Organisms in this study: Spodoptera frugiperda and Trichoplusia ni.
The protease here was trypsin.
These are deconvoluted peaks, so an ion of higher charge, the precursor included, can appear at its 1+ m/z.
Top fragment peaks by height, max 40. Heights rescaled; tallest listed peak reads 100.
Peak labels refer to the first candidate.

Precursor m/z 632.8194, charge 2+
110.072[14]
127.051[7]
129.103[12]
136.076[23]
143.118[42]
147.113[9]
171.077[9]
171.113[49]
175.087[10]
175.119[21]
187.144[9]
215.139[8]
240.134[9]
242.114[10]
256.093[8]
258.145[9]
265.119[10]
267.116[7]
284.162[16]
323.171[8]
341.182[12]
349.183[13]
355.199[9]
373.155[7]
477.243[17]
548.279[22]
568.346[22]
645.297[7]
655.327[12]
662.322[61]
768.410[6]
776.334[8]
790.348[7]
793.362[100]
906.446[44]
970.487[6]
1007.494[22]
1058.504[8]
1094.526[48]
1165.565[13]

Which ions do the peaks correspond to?
* 175.119 = y_1 +R
* 349.183 = y_3 +SS
* 477.243 = y_4 +Q
* 548.279 = y_5 +A
* 662.322 = y_6 +N
* 793.362 = y_7 +M
* 906.446 = y_8 +L
* 1007.494 = y_9 +T
* 1094.526 = y_10 +S
* 1165.565 = y_11 +A
* 171.113 = b_2 +VA
* 258.145 = b_3 +S
* 645.297 = y_6-NH3
* 776.334 = y_7-NH3
* 240.134 = b_3-H2O
* 341.182 = b_4-H2O
* 143.118 = a_2
* 187.144 = internal TL-CO
* 215.139 = internal TL

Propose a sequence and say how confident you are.
  VASTLMNAQSSR (confident, 99%)

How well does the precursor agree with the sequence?
The error is +0.1 ppm, given a calculated m/z of 632.8193.

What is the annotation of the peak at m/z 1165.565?
The annotation at m/z 1165.565 is y_11, which stands for the last 11 residues (ASTLMNAQSSR), charge 1+.